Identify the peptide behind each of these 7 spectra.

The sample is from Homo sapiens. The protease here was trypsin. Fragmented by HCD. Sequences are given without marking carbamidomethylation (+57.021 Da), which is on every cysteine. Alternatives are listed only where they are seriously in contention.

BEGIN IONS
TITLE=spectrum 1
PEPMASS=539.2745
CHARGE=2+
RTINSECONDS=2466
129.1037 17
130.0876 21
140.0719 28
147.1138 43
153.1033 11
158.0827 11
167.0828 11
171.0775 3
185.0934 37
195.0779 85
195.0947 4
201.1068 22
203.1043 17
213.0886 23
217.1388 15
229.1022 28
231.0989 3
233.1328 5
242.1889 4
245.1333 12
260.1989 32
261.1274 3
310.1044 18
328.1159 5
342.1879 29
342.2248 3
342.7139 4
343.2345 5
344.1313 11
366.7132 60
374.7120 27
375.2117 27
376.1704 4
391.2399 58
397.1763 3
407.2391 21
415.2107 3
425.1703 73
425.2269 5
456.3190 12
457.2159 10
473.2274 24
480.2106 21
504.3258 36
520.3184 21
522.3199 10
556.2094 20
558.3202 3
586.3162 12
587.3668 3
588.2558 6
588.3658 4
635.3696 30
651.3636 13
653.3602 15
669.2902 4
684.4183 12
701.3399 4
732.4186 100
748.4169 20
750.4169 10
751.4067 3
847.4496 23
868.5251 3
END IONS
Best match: Q[+0.9840]TDPMIMLK
ID confidence: 0.99
Labelled peaks: 129.1037 y1-H2O; 130.0876 y1-NH3; 147.1138 y1; 201.1068 internal PM-CO; 203.1043 a2; 213.0886 b2-H2O; 217.1388 internal MI-CO; 229.1022 internal PM; 231.0989 b2; 242.1889 y2-H2O; 245.1333 internal MI; 260.1989 y2; 328.1159 b3-H2O; 342.1879 internal PMI; 344.1313 internal DPM; 366.7132 y6^2+; 391.2399 y3; 425.1703 b4-H2O; 457.2159 internal DPMI; 473.2274 internal PMIM; 504.3258 y4; 556.2094 b5-H2O; 586.3162 internal PMIML; 635.3696 y5; 669.2902 b6-H2O; 732.4186 y6; 847.4496 y7

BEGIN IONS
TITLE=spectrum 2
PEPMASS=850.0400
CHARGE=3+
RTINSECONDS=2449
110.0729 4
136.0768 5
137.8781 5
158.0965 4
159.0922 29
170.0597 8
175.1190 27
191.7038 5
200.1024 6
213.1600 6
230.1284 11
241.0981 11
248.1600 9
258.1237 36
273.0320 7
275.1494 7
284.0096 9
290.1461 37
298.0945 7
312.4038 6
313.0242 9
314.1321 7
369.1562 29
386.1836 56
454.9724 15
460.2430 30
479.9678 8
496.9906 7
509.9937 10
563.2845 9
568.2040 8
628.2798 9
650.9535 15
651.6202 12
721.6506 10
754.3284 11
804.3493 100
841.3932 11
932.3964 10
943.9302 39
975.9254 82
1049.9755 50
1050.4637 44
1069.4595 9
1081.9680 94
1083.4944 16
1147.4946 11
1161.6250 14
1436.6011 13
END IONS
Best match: WAQPDPM[+15.9949]AQAGFYHQPASSGDDR
ID confidence: 0.90
Labelled peaks: 110.0729 imm H; 136.0768 imm Y; 159.0922 imm W; 175.1190 y1; 200.1024 internal AQ; 230.1284 a2; 258.1237 b2; 290.1461 y2; 369.1562 b3-NH3; 386.1836 b3; 754.3284 y14^2+; 804.3493 y8; 932.3964 y9; 943.9302 y18-CH4SO^2+; 975.9254 y18^2+; 1069.4595 y10; 1081.9680 y20^2+; 1436.6011 y13

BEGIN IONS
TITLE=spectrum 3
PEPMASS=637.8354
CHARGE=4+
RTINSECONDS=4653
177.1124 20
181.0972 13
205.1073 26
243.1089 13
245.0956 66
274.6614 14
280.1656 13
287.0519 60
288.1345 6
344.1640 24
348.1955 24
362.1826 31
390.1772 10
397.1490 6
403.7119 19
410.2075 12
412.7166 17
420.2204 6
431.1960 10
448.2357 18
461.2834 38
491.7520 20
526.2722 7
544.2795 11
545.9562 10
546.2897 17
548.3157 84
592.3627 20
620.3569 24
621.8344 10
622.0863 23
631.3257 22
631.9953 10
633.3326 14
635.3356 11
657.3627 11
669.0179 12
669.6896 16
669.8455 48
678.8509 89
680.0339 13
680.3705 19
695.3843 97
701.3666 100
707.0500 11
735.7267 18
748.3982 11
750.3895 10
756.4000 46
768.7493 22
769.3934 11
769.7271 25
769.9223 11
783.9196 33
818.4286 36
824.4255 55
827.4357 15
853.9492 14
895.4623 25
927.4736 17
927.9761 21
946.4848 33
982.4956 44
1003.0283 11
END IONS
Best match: PM[+15.9949]VSLLGSGRPTGSPLSAEFSGTRK
ID confidence: 0.99
Labelled peaks: 181.0972 b2-CH4SO; 245.0956 b2; 274.6614 y5^2+; 280.1656 b3-CH4SO; 344.1640 b3; 348.1955 y6^2+; 403.7119 y7-H2O^2+; 412.7166 y7^2+; 431.1960 b4; 448.2357 y8^2+; 461.2834 y4; 491.7520 y9^2+; 526.2722 b5-H2O; 544.2795 b5; 548.3157 y5; 621.8344 prec-CH4SO^4+; 622.0863 prec-CH4SO^4+ isotope; 631.3257 y19^3+; 633.3326 prec-H2O^4+; 635.3356 b13^2+; 657.3627 b6; 669.0179 y20^3+; 669.8455 b14-H2O^2+; 678.8509 b14^2+; 695.3843 y6; 735.7267 y22^3+; 768.7493 y23^3+; 783.9196 b16^2+; 818.4286 b17-H2O^2+; 824.4255 y7; 827.4357 b17^2+; 853.9492 b18-H2O^2+; 895.4623 y8; 927.4736 b19^2+; 927.9761 b19^2+ isotope; 946.4848 y19^2+; 982.4956 y9; 1003.0283 y20^2+

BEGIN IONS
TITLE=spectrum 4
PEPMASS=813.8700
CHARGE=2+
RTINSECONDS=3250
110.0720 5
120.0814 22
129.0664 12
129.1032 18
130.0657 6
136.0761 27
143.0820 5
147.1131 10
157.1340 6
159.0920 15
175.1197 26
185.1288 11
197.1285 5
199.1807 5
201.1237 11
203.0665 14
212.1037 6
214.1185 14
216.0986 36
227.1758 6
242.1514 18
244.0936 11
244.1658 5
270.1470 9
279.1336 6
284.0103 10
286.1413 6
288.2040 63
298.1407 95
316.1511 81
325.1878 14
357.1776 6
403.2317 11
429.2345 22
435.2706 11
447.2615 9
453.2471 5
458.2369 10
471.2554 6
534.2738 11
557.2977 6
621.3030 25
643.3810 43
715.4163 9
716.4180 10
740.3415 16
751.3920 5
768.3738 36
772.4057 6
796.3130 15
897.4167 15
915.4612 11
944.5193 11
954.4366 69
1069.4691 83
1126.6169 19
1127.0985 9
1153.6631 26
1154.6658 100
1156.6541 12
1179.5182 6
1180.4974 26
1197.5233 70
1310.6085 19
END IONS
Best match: DSLLQDGEFSMDLR as its M+1 isotope
ID confidence: 0.90
Labelled peaks: 120.0814 imm F; 175.1197 y1; 199.1807 internal LL-CO; 201.1237 internal SL; 203.0665 b2; 216.0986 internal QD-CO; 227.1758 internal LL; 242.1514 internal LQ; 244.0936 internal QD; 288.2040 y2; 298.1407 b3-H2O; 316.1511 b3; 357.1776 internal LQD; 403.2317 y3; 429.2345 b4; 534.2738 y4; 557.2977 b5; 621.3030 y5; 768.3738 y6; 897.4167 y7; 954.4366 y8; 1069.4691 y9; 1179.5182 y10-H2O; 1180.4974 y10-NH3; 1197.5233 y10; 1310.6085 y11

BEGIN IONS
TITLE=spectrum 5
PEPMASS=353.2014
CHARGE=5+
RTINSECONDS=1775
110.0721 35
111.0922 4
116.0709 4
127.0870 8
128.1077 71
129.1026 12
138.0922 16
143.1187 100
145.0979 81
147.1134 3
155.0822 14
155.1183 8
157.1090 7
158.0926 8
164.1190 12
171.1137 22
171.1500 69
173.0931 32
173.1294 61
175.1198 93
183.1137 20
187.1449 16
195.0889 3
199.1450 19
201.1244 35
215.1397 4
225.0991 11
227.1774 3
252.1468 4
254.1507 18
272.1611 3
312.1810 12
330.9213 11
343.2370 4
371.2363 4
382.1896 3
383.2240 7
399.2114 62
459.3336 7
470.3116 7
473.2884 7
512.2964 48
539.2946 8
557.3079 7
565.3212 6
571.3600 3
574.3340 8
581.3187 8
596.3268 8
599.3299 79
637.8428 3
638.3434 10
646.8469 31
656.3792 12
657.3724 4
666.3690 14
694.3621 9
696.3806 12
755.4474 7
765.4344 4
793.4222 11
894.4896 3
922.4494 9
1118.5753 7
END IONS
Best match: VTAVVTLREGHSLSHR
ID confidence: 0.99
Labelled peaks: 110.0721 imm H; 143.1187 internal AV-CO; 145.0979 internal TA-CO; 155.0822 internal TA-H2O; 157.1090 y1-H2O; 158.0926 y1-NH3; 171.1137 internal AV; 171.1500 internal VV-CO; 173.0931 internal TA; 173.1294 a2; 175.1198 y1; 183.1137 b2-H2O; 187.1449 internal TL-CO; 195.0889 internal GH; 199.1450 internal VV; 201.1244 b2; 215.1397 internal TL; 225.0991 internal HS; 254.1507 b3-H2O; 272.1611 b3; 312.1810 y2; 382.1896 y3-NH3; 399.2114 y3; 470.3116 internal VTLR; 512.2964 y4; 581.3187 y5-H2O; 596.3268 y10^2+; 599.3299 y5; 637.8428 y11-H2O^2+; 646.8469 y11^2+; 696.3806 y12^2+; 922.4494 y8

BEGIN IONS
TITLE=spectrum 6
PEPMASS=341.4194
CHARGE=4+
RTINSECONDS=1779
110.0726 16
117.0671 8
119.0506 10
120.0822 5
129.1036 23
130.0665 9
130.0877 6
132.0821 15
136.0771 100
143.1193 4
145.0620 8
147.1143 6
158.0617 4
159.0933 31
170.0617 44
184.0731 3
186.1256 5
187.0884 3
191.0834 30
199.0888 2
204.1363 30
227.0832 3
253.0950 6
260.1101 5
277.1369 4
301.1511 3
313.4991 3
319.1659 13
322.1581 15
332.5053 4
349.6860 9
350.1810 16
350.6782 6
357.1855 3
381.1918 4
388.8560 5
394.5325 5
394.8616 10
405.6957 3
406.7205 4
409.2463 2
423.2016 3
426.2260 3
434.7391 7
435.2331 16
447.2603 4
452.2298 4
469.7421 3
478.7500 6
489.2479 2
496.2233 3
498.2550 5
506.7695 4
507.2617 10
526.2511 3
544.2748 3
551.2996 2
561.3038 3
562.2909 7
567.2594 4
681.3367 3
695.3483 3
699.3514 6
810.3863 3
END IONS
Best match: YWGSGLHDKN[+0.9840]GK
ID confidence: 0.99
Labelled peaks: 110.0726 imm H; 117.0671 internal GS-CO; 129.1036 y1-H2O; 130.0877 y1-NH3; 136.0771 imm Y; 145.0620 internal GS; 147.1143 y1; 159.0933 imm W; 186.1256 y2-H2O; 204.1363 y2; 253.0950 internal HD; 319.1659 y3; 322.1581 a2; 350.1810 y6^2+; 381.1918 internal HDK; 406.7205 y7^2+; 423.2016 internal GLHD; 426.2260 y8-H2O^2+; 435.2331 y8^2+; 447.2603 y4; 469.7421 y9-H2O^2+; 478.7500 y9^2+; 496.2233 internal HDKN[+0.9840]; 498.2550 y10-H2O^2+; 507.2617 y10^2+; 544.2748 y5-H2O; 562.2909 y5; 681.3367 y6-H2O; 699.3514 y6

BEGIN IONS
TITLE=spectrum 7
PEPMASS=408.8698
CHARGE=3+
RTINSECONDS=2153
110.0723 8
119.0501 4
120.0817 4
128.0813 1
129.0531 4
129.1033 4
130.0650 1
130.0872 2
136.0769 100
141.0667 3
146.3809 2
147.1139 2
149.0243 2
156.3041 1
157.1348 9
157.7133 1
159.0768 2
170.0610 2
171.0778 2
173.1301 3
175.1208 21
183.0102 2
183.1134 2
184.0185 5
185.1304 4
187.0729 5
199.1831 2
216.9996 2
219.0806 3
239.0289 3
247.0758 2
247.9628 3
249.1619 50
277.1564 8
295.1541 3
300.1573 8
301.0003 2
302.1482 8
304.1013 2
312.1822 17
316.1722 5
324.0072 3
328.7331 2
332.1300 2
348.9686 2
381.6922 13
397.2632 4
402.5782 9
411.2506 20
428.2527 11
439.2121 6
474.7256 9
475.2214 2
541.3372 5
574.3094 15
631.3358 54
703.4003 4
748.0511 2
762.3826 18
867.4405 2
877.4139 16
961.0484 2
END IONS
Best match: YLADMGYVHR
ID confidence: 0.99
Labelled peaks: 110.0723 imm H; 136.0769 imm Y; 157.1348 internal LA-CO; 159.0768 internal AD-CO; 175.1208 y1; 185.1304 internal LA; 187.0729 internal AD; 219.0806 internal DM-CO; 247.0758 internal DM; 249.1619 a2; 277.1564 b2; 295.1541 y2-NH3; 300.1573 internal LAD; 304.1013 internal DMG; 312.1822 y2; 316.1722 y5^2+; 381.6922 y6^2+; 411.2506 y3; 439.2121 y7^2+; 474.7256 y8^2+; 574.3094 y4; 631.3358 y5; 762.3826 y6; 877.4139 y7